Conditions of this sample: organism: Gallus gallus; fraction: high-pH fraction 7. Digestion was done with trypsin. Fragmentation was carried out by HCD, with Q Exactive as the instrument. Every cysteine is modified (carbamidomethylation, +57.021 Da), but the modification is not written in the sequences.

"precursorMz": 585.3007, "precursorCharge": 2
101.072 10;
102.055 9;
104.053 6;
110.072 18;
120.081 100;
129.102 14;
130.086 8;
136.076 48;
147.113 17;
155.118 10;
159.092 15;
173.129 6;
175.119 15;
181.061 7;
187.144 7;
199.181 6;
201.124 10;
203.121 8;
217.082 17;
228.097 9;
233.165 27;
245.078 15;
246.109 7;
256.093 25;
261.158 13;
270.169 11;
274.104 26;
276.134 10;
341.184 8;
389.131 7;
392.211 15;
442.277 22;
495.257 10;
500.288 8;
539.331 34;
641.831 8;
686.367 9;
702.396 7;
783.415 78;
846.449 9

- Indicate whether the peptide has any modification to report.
  No.

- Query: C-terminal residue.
  D = aspartate.

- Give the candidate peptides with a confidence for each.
  SGELPWLRPD
How sure: secure, 99%

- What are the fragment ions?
  783.415 → b7
274.104 → b3
256.093 → b3-H2O
392.211 → y6 2+
159.092 → imm(W)
686.367 → y5
102.055 → imm(E)
500.288 → y4
246.109 → a3

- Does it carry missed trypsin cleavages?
  The peptide contains none.

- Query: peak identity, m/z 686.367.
  The peak at m/z 686.367 belongs to y5, i.e. the last 5 residues (WLRPD), charge 1+.

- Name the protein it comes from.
  S-adenosylmethionine synthase (MAT1A, E1C735, Gallus gallus), residues 171 to 180.

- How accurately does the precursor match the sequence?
  The calculated value is m/z 585.3011, and the resulting error is -0.7 ppm.